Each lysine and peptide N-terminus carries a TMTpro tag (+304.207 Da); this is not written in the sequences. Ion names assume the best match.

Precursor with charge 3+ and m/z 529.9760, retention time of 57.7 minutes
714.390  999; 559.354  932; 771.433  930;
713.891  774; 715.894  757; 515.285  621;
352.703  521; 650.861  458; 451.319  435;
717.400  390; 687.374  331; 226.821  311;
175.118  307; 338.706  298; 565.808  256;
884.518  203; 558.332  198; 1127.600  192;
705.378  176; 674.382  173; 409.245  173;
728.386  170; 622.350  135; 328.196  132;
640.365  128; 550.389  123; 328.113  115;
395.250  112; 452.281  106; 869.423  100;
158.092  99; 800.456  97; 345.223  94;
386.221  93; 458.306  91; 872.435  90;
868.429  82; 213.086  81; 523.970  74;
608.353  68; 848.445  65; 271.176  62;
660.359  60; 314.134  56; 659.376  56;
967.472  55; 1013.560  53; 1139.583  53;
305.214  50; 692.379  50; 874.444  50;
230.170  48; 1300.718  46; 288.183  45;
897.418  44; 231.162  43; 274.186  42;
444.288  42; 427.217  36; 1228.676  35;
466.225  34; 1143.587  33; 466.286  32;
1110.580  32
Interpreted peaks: 175.12 y1 +R, 345.22 y3 +GL, 458.31 y4 +L, 559.35 y5 +T, 674.38 y6 +D, 771.43 y7 +P, 386.22 y7^2, 884.52 y8 +L, 1013.56 y9 +E, 1127.60 y10 +N, 231.16 b1^2 +R, 288.18 b2^2 +N, 352.70 b3^2 +E, 409.25 b4^2 +L, 515.29 b6^2 +PD, 565.81 b7^2 +T, 622.35 b8^2 +L, 1300.72 b9 +G, 650.86 b9^2, 158.09 y1-NH3, 271.18 y2-NH3, 328.20 y3-NH3, 1110.58 y10-NH3, 558.33 b2-NH3, 687.37 b3-NH3, 800.46 b4-NH3, 523.97 prec-H2O^3, 213.09 int(PD), 314.13 int(PDT), 427.22 int(LPDT), 305.21 tag ion
Hits:
1) RNELPDTLGLR	0.99
Explained intensity: 53%
Cleavages seen: 10 of 10
Observed mass: 1586.906 Da

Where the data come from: The digestion used trypsin. Tandem mass spectra were obtained on Orbitrap Fusion Lumos.